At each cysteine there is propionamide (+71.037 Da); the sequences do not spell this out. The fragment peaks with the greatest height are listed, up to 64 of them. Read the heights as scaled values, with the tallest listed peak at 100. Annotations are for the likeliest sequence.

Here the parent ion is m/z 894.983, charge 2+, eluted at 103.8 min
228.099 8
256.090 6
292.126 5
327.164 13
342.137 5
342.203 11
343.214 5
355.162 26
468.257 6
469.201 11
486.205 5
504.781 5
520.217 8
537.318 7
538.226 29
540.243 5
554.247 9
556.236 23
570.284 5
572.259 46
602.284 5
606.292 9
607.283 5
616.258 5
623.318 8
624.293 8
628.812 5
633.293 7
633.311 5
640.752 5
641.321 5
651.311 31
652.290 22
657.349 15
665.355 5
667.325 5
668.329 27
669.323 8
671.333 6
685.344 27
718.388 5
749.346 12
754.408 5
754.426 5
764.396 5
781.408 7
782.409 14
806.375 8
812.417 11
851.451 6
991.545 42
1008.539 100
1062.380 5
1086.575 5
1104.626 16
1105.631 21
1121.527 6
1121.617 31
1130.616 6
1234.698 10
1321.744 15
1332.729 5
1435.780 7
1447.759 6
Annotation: 668.329 -> y5; 781.408 -> y6 +L; 991.545 -> y8 +PL; 1104.626 -> y9 +L; 1332.729 -> y11 +DI; 1447.759 -> y12 +D; 342.203 -> b3 +DLL; 572.259 -> b5 +DD; 685.344 -> b6 +I; 651.311 -> y5-NH3; 764.396 -> y6-NH3; 554.247 -> b5-H2O; 667.325 -> b6-H2O; 657.349 -> a6; 1105.631 -> y9 M+1
Ranking:
- DLLDDILPLLYQETK	99%
Molecular formula: C82H133N17O27; Share of listed intensity explained: 34%; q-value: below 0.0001; Neutral mass: 1787.951 Da; Stretches of unproven order: D1-L3, P8-L9, Y11-K15

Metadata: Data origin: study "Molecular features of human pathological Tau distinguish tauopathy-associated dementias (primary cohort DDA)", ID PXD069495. This sample is of Homo sapiens origin. Sample conditions: material: cerebral cortex; clinical group: chronic traumatic encephalopathy; extract: sarkosyl-insoluble fraction. enzyme=trypsin. MS instrument: timsTOF Pro.